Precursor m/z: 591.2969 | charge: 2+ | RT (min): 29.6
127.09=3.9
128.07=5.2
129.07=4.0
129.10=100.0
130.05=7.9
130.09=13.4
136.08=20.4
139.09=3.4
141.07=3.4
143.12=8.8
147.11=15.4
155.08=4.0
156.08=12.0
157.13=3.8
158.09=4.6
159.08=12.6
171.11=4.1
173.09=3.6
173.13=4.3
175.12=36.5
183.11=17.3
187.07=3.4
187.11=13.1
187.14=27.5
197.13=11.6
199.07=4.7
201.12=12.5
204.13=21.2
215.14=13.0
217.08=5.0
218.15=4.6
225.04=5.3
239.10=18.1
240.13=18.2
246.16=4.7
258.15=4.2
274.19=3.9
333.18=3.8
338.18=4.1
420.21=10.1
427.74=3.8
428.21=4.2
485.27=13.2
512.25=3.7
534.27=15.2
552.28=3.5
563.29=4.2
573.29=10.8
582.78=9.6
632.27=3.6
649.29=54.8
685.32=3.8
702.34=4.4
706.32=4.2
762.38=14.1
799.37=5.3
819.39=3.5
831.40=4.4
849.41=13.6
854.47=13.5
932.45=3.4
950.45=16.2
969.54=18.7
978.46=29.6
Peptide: RTFEDISE(cam)K
Estimated confidence: 60%
Other candidates: RTFEDISEK(cam) [15%]
Localization is not certain.
Observed mass: 1180.579 Da
Peak identities, assuming the first:
127.09=3.9 [unknown]
128.07=5.2 [unknown]
129.07=4.0 [unknown]
129.10=100.0 [y(1)-H2O+]
130.05=7.9 [unknown]
130.09=13.4 [y(1)-NH3+]
136.08=20.4 [unknown]
139.09=3.4 [unknown]
141.07=3.4 [unknown]
143.12=8.8 [unknown]
147.11=15.4 [y(1)+]
155.08=4.0 [unknown]
156.08=12.0 [unknown]
157.13=3.8 [unknown]
158.09=4.6 [unknown]
159.08=12.6 [unknown]
171.11=4.1 [unknown]
173.09=3.6 [unknown]
173.13=4.3 [unknown]
175.12=36.5 [unknown]
183.11=17.3 [unknown]
187.07=3.4 [unknown]
187.11=13.1 [unknown]
187.14=27.5 [unknown]
197.13=11.6 [unknown]
199.07=4.7 [unknown]
201.12=12.5 [unknown]
204.13=21.2 [unknown]
215.14=13.0 [unknown]
217.08=5.0 [unknown]
218.15=4.6 [unknown]
225.04=5.3 [unknown]
239.10=18.1 [unknown]
240.13=18.2 [unknown]
246.16=4.7 [unknown]
258.15=4.2 [y(4)-H2O++]
274.19=3.9 [unknown]
333.18=3.8 [y(2)+]
338.18=4.1 [unknown]
420.21=10.1 [y(3)+]
427.74=3.8 [unknown]
428.21=4.2 [unknown]
485.27=13.2 [unknown]
512.25=3.7 [unknown]
534.27=15.2 [b(4)+]
552.28=3.5 [unknown]
563.29=4.2 [unknown]
573.29=10.8 [unknown]
582.78=9.6 [precursor-NH3++]
632.27=3.6 [b(5)-NH3+]
649.29=54.8 [b(5)+]
685.32=3.8 [unknown]
702.34=4.4 [unknown]
706.32=4.2 [unknown]
762.38=14.1 [b(6)+]
799.37=5.3 [unknown]
819.39=3.5 [unknown]
831.40=4.4 [b(7)-H2O+]
849.41=13.6 [b(7)+]
854.47=13.5 [unknown]
932.45=3.4 [unknown]
950.45=16.2 [unknown]
969.54=18.7 [unknown]
978.46=29.6 [unknown]

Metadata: The analysed material came from Homo sapiens. Proteins were proteolysed with trypsin. Fragment spectra were generated by HCD and measured on Q Exactive.